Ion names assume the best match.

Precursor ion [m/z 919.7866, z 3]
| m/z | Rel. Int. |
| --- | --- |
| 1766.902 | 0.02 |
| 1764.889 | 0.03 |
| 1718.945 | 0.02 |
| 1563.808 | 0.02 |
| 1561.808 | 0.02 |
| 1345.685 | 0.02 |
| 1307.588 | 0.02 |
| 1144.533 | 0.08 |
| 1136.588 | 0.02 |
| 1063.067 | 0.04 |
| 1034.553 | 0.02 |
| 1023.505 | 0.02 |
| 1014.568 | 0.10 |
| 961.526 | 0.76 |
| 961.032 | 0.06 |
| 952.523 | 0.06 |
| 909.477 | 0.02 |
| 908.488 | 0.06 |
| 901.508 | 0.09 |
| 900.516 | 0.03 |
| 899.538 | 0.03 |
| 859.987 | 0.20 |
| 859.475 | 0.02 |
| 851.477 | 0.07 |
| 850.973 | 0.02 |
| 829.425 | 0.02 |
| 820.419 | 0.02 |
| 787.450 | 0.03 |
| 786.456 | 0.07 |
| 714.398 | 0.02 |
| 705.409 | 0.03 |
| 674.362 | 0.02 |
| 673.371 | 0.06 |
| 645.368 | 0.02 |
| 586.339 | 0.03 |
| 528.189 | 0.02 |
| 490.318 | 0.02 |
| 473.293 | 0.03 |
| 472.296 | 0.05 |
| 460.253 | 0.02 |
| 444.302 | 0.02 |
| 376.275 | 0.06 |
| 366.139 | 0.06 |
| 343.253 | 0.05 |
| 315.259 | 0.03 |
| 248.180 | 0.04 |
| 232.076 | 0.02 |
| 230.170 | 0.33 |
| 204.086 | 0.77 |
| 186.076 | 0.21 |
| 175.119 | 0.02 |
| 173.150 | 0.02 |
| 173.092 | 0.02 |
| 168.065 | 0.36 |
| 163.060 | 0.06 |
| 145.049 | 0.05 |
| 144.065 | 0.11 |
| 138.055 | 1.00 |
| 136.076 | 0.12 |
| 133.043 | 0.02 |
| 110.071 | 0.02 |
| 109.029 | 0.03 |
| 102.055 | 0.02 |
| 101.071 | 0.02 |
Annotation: 376.275 -> y(1); 490.318 -> y(2); 705.409 -> y(4); 343.253 -> b(1); 472.296 -> b(2); 586.339 -> b(3); 673.371 -> b(4); 786.456 -> b(5); 899.538 -> b(6); 1014.568 -> b(7); 473.293 -> y(2)-NH3; 315.259 -> a(1); 444.302 -> a(2); 138.055 -> ox HexNAc fragment; 144.065 -> ox HexNAc fragment; 168.065 -> ox HexNAc-2H2O; 186.076 -> ox HexNAc-H2O; 204.086 -> ox HexNAc; 366.139 -> ox HexHexNAc; 528.189 -> ox Hex2HexNAc; 859.987 -> Y0(2+); 961.526 -> Y1(2+); 1034.553 -> Y1+Fuc(2+); 1063.067 -> Y2(2+); 101.071 -> Q immonium; 102.055 -> E immonium; 230.170 -> tag ion
Interpretation: [TMT6plex]-LENSLLDSQN[Glycan:HexNAc2Hex3Fuc1]K[TMT6plex] (strong)
Share of listed intensity explained: 78%; Cleavages seen: 9 of 10; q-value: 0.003; Species: Equus caballus; Measured neutral mass: 2756.338 Da; Order not fixed by the main ion series: S8-Q9

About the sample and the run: The sample was prepared from Equus caballus. Recorded for this sample: material: saliva; mixed conditions: acute abdominal disease and healthy horses with pooled internal standard. The peptides result from digestion with trypsin. The spectra were recorded on Q Exactive Plus.